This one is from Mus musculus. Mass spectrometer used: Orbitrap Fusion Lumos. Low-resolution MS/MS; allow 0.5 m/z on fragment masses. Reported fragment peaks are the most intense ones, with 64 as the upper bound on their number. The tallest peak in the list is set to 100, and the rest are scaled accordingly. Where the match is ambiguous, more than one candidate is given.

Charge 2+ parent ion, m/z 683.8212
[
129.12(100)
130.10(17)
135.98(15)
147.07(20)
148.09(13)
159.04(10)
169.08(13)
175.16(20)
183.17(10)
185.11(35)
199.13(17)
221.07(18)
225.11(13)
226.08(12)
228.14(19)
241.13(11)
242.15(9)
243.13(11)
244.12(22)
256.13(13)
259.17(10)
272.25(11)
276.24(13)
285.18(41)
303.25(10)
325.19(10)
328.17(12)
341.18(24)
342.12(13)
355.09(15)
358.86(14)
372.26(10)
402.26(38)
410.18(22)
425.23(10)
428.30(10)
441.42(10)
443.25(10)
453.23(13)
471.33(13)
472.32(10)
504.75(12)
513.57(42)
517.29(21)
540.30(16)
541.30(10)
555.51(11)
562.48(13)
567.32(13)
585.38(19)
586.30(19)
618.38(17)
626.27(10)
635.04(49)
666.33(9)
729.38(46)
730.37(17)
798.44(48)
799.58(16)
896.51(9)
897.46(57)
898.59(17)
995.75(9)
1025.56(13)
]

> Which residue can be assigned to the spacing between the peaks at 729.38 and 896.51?
Gap 167.13: serine (S) with phosphorylation, residue mass 167.00.

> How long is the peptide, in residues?
12 residues long.

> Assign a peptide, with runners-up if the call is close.
SGVKVS[Phospho]PDDVQR
Est. probability: 99%

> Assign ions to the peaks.
175.16,y1
244.12,b3
285.18,y2-H2O
303.25,y2
372.26,b4
402.26,y3
443.25,a5
453.23,b5-H2O
471.33,b5
513.57,y9-H3PO4^2
517.29,y4
540.30,b6-H3PO4
562.48,y9^2
635.04,prec-H3PO4^2
729.38,y6
730.37,y6 M+1
798.44,y7-H3PO4
799.58,y7-H3PO4 M+1
896.51,y7
897.46,y8-H3PO4
898.59,y8-H3PO4 M+1
1025.56,y9-H3PO4

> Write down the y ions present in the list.
y1, y2, y3, y4, y6, y7 and y9.

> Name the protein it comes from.
Interferon-induced, double-stranded RNA-activated protein kinase (Eif2ak2, Q03963), residues 218 to 229.

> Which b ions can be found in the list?
b3, b4 and b5.

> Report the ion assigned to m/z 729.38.
Ion: y6. m/z: 729.38. Corresponds to the last 6 residues (PDDVQR), charge 1+.